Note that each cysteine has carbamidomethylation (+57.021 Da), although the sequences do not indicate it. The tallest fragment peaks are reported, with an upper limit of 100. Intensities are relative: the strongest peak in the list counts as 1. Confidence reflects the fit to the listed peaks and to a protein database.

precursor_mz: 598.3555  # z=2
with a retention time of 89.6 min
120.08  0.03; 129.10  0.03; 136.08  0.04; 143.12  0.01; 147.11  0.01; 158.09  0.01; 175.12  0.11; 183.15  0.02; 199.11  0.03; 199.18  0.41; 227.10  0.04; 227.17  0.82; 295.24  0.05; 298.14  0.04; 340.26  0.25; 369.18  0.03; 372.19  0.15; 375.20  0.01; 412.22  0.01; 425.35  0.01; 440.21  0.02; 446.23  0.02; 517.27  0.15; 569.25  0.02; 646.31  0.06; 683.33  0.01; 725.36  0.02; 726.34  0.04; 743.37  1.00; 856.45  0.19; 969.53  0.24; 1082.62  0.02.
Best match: LLLLPEAAAER
Match confidence: 0.99
Modified residues: none; Theoretical neutral mass: 1194.6972 Da; Precursor error: -0.6 ppm; Matched intensity: 94%; Cleavages seen: 9 of 10; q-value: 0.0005; From protein: Conserved oligomeric Golgi complex subunit 3 (COG3, Q96JB2); Protein positions: 6-16; Neutral mass: 1194.696 Da; Specificity: one end was not made by the enzyme
Matched peaks:
y7	743.37
b2	227.17
a2	199.18
b3	340.26
y9	969.53
y8	856.45
y7²⁺	372.19
y5	517.27
y1	175.12
y6	646.31
internal PE	227.10
y7-NH3	726.34
internal PEA	298.14
internal PEAA	369.18
internal PE-CO	199.11
y4	446.23
internal PEAAA	440.21
y7-H2O	725.36
y10	1082.62
internal PEAAAE	569.25
y1-NH3	158.09
y3	375.20

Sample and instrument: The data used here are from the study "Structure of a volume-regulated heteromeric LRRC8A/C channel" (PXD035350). The study covers Homo sapiens and Mus musculus. enzyme=trypsin. Spectra were acquired on Orbitrap Exploris 480.